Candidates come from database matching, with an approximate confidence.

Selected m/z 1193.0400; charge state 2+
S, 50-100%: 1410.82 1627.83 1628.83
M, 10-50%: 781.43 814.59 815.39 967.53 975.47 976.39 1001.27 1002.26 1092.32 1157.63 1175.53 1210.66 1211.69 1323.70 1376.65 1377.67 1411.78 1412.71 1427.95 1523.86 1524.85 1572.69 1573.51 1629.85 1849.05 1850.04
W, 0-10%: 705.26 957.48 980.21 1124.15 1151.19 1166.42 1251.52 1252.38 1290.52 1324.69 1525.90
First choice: MASC[Carbamidomethyl]SPDIISLDQSVDFTDGVK
Assignment confidence: highly likely, 90%
PTMs: carbamidomethylation on C4
Theoretical neutral mass: 2384.0876 Da
Error: -9.3 ppm
Backbone bonds with an ion: 9 of 21
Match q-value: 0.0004
Precursor neutral mass: 2384.065 Da
Order not shown by the fragments: M1-A2, S3-S5, P6-I8, S14-V15, D16-K22
Fragment assignments: {"781.43": "y7", "957.48": "b9-H2O", "967.53": "y9", "975.47": "b9", "976.39": "b9 isotope", "1092.32": "y20^2+", "1157.63": "b11-H2O", "1175.53": "b11", "1210.66": "y11", "1211.69": "y11 isotope", "1290.52": "b12", "1323.70": "y12", "1324.69": "y12 isotope", "1410.82": "y13", "1411.78": "y13 isotope", "1523.86": "y14", "1524.85": "y14 isotope", "1849.05": "y17", "1850.04": "y17 isotope"}

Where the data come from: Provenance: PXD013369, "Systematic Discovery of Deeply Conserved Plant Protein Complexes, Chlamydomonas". The sample is from Chlamydomonas reinhardtii. Conditions of this sample: run type: fraction series; strain: UTEX 2337 (cell wall-less); material: whole cells; extract: nuclear extract (CelLytic PN kit); method: size exclusion fractionation (BioSep-SEC-s4000), Orbitrap Fusion; fraction: 34. Digested with trypsin. MS2 resolution: low (0.5 m/z tolerance).